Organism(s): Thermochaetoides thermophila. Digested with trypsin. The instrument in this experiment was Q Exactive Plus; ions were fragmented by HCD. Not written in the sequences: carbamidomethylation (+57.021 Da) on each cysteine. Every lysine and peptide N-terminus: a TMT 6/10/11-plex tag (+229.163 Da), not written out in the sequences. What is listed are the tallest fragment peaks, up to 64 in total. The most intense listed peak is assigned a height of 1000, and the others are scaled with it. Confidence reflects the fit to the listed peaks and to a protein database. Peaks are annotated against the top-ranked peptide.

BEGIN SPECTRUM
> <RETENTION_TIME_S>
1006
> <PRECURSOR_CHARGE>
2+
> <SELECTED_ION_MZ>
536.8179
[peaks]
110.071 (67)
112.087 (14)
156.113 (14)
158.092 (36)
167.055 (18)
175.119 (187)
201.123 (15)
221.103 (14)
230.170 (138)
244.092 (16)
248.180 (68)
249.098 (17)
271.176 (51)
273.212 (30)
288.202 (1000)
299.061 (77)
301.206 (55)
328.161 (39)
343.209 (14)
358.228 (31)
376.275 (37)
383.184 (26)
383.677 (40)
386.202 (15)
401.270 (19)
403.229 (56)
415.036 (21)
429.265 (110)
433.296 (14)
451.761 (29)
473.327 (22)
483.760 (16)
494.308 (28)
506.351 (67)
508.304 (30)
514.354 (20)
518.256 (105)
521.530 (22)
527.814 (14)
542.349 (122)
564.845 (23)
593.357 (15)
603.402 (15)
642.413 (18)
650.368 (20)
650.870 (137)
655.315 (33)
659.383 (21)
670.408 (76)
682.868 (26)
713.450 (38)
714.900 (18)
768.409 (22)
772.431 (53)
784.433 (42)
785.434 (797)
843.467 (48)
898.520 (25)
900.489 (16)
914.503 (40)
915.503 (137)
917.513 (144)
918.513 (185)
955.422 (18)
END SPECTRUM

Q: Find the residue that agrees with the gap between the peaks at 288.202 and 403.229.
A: A gap of 115.027 fits aspartate (D), residue mass 115.027.

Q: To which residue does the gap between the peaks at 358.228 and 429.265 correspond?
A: gap=71.037; residue=alanine (A); residue mass=71.037

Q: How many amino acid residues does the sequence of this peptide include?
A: A total of 8 residues.

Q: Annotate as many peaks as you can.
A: {"175.119": "y1 +R", "288.202": "y2 +L", "403.229": "y3 +D", "772.431": "y7", "301.206": "b1 +A", "358.228": "b2 +G", "429.265": "b3 +A", "542.349": "b4 +L", "670.408": "b5 +Q", "785.434": "b6 +D", "898.520": "b7 +L", "158.092": "y1-17", "271.176": "y2-17", "386.202": "y3-17", "768.409": "b6-17", "273.212": "a1", "401.270": "a3", "514.354": "a4", "642.413": "a5", "527.814": "parent-18^2", "244.092": "int(QD)", "112.087": "Imm-R-17", "230.170": "whole tag"}

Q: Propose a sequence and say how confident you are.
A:
1. AGALQDLR (high, 99%)

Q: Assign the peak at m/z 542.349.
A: m/z 542.349 is identified as b4, representing the first 4 residues (AGAL), charge 1+.

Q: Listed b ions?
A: b1, b2, b3, b4, b5, b6 and b7.

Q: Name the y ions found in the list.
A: y1, y2, y3 and y7.

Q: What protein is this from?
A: Putative recessive suppressor of secretory protein (CTHT_0073800, G0SHY3, Chaetomium thermophilum), residues 540 to 547.